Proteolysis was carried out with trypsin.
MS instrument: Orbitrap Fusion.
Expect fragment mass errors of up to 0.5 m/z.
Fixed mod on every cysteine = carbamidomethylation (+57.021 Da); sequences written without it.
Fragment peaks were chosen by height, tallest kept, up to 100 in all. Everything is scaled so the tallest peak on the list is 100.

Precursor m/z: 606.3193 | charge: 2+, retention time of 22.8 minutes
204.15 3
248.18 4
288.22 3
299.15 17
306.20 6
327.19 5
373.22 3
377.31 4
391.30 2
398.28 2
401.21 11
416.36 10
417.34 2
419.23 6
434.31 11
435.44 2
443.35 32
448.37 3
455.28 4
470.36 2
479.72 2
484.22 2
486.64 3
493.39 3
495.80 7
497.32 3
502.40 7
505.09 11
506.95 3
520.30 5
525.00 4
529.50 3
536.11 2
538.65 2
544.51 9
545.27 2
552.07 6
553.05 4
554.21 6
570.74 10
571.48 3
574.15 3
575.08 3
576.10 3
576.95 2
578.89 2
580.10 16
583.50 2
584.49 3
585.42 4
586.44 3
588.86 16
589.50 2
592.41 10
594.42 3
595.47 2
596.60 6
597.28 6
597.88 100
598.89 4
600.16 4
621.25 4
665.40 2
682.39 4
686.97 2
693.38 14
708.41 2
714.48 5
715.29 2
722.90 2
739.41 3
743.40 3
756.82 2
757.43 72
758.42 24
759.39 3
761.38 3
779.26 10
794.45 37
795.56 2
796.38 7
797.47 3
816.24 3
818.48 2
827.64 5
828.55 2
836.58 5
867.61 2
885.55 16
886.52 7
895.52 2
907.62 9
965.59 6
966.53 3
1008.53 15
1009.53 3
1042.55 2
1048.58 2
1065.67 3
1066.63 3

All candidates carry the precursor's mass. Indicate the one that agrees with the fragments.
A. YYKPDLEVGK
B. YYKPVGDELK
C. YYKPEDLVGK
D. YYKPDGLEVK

Best fit: C

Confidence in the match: near certain
Marked peaks:
757.43: y7
443.35: y8++
758.42: y7 M+1
299.15: a2
885.55: y8
1008.53: b8
434.31: y8-H2O++
416.36: y4
779.26: b6-NH3
796.38: b6
886.52: y8 M+1
327.19: b2
455.28: b3
204.15: y2
1009.53: b8 M+1
1065.67: b9
739.41: y7-H2O
797.47: b6 M+1
417.34: y4 M+1
398.28: y4-H2O